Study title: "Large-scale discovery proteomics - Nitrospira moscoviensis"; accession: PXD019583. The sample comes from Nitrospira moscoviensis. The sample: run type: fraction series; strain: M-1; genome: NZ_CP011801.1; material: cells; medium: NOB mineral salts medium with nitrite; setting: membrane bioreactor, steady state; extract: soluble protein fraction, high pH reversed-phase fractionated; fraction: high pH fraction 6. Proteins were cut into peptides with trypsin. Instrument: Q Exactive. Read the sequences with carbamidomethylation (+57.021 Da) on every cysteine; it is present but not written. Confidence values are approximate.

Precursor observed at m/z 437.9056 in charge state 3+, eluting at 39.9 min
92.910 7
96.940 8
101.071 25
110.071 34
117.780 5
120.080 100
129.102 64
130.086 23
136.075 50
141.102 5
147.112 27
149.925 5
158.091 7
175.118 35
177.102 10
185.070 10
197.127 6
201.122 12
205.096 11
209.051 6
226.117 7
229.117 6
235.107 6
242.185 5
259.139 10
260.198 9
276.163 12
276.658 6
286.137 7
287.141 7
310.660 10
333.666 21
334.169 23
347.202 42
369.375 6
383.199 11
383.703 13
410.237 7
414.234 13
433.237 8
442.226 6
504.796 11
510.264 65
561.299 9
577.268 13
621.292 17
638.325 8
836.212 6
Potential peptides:
  IKDIGFQYATR, 0.98
PTMs: none; Formula: C60H94N16O17; Theoretical neutral mass: 1310.6983 Da; Explained intensity: 55%; Species: Nitrospira moscoviensis; Order not fixed by the main ion series: I1-K2, D3-F6
Matched peaks: 175.12 y1, 276.16 y2, 347.20 y3, 510.26 y4, 638.33 y5, 242.19 b2, 158.09 y1-NH3, 259.14 y2-NH3, 621.29 y5-NH3, 310.66 y5-H2O(2+), 177.10 int. GF-CO, 201.12 int. DI-CO, 205.10 int. GF, 229.12 int. DI, 235.11 int. YA, 286.14 int. DIG, 414.23 int. KDIG, 101.07 immonium Q, 120.08 immonium F, 136.08 immonium Y